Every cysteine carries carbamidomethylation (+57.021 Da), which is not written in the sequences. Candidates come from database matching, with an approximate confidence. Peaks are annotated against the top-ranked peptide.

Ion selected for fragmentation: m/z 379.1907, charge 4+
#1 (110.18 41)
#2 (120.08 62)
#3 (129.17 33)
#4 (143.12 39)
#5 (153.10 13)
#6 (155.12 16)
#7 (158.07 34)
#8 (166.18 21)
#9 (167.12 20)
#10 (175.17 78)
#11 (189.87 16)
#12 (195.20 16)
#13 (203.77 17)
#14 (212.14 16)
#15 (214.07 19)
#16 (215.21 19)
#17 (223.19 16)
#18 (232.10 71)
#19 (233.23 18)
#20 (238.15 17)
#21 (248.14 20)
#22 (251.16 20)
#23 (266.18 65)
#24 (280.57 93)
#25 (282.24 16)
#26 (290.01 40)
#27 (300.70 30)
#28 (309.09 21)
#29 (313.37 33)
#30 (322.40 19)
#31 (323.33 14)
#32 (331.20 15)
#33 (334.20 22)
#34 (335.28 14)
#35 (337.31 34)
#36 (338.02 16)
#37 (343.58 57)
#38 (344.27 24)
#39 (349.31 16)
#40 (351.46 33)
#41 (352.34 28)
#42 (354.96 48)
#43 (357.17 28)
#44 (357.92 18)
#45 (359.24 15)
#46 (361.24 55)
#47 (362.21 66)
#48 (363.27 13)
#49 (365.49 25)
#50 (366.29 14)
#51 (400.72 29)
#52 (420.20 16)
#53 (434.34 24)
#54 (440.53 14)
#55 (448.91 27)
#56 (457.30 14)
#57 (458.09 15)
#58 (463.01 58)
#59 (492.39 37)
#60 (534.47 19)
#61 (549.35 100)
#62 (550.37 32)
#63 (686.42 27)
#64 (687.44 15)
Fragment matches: y(1) at 175.17, y(2) at 232.10, y(4) at 492.39, y(5) at 549.35, y(6) at 686.42, y(6)(2+) at 343.58, y(7)(2+) at 400.72, y(8)(2+) at 457.30, y(10)(2+) at 534.47, b(2) at 266.18, y(3)-H2O at 361.24, b(2)-H2O at 248.14, b(4)-H3PO4(2+) at 203.77, b(8)-H3PO4(2+) at 434.34, b(9)-H3PO4(2+) at 463.01, b(3)-H3PO4 or b(6)-H2O(2+) at 349.31, p-H3PO4(4+) at 354.96, H immonium at 110.18, F immonium at 120.08, y(5) 13C at 550.37, y(6) 13C at 687.44
Ranking:
- HKT[+79.9663]GPNLHGLFGR, probability 99%
Mods: phosphorylation on T3 | Explained intensity: 46% | Backbone bonds with an ion: 9 of 12 | Species: Homo sapiens | Precursor neutral mass: 1512.734 Da | Residues the ladder does not order: H1-K2, G4-P5, L10-F11

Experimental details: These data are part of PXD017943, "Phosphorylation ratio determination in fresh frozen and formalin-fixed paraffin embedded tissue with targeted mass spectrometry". Organism of origin: Homo sapiens. Recorded for this sample: material: fresh frozen brain tissue; clinical group: normal brain. Tandem mass spectra were obtained on Orbitrap Fusion Lumos. Fragments were measured at unit resolution, so match them within 0.5 m/z.